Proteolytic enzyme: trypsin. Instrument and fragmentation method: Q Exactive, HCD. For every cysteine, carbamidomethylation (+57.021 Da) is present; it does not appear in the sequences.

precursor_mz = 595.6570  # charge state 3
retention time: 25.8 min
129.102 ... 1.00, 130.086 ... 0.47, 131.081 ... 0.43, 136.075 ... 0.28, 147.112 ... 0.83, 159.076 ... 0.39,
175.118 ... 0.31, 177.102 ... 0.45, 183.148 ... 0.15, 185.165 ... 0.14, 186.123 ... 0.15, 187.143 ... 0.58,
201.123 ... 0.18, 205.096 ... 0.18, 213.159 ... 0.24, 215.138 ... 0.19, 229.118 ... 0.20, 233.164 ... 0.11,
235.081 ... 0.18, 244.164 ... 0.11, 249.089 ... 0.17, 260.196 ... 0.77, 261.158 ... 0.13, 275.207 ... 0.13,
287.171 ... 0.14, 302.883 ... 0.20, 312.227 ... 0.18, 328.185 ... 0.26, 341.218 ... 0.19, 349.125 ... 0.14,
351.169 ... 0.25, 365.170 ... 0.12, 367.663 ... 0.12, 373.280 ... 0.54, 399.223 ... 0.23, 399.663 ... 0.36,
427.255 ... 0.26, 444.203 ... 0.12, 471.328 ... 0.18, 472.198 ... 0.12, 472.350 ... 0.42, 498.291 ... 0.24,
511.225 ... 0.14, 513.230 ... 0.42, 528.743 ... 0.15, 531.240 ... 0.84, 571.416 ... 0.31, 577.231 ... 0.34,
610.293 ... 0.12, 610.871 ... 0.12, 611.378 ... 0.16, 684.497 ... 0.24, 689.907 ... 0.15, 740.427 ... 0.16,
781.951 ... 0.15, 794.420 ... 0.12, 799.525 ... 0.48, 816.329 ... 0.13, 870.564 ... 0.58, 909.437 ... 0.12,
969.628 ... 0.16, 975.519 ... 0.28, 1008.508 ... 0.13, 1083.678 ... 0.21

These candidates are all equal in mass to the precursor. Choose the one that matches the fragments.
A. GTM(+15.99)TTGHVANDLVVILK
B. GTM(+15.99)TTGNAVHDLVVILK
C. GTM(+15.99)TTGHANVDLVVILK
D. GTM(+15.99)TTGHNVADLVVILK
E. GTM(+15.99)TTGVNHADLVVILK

D

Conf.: 99%
Peak labels:
129.102	y1-H2O
147.112	y1
260.196	y2
870.564	y8
187.143	y3(2+)
373.280	y3
799.525	y7
130.086	y1-NH3
131.081	a2
472.350	y4
159.076	b2
399.663	b8-H2O(2+)
571.416	y5
427.255	int(DLVV)
328.185	int(DLV)
684.497	y6
213.159	int(LV)
399.223	int(VADL)
1083.678	y10
229.118	int(DL)
312.227	int(LVV)
201.123	int(DL-CO)
249.089	int(TM(+15.99))
969.628	y9
611.378	y11(2+) 13C
740.427	y14(2+)
689.907	y13(2+)
185.165	int(LV-CO)
816.329	b8
610.871	y11(2+)